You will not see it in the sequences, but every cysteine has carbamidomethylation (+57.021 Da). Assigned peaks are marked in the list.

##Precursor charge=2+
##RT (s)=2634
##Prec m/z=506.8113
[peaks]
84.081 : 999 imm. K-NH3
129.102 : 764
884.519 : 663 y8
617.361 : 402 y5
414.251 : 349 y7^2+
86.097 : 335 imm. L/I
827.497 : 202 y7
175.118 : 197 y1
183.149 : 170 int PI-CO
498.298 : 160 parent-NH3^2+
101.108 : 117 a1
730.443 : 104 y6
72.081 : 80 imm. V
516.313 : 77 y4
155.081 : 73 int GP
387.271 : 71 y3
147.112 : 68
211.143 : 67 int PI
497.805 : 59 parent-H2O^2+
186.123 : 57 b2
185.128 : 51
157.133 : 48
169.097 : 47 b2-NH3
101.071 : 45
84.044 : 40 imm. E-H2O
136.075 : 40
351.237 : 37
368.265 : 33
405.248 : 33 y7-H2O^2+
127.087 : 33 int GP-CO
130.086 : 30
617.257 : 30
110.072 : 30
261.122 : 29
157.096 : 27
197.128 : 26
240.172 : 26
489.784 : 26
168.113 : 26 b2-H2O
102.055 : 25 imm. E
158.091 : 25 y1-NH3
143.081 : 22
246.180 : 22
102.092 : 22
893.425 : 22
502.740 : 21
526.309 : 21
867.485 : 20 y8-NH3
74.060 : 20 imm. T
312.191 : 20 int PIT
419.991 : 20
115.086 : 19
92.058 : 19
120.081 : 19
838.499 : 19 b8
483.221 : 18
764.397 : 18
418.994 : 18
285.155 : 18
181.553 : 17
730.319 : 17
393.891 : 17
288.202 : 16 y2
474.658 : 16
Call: KGPITEVLR, very strong
Monoisotopic mass: 1011.6077 Da
Precursor mass error: +0.4 ppm
Matched intensity: 73%
Backbone bonds with an ion: 8 of 8
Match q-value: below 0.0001
Source protein: Phenylalanine--tRNA ligase alpha subunit (pheS, A0ABN3ZGE0)
Residues: 36-44
Taxon: Bacillus atrophaeus
Neutral mass: 1011.608 Da
Stretches of unproven order: none

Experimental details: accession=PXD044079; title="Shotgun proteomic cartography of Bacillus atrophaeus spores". Taxonomy: Bacillus atrophaeus ATCC 9372. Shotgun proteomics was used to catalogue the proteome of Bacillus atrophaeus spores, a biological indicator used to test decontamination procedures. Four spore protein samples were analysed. The sample: strain: ATCC 9372; material: spores; extract: SDS-PAGE single band, trypsin digest. Peptides were produced with trypsin as the protease. Instrument | Q Exactive HF.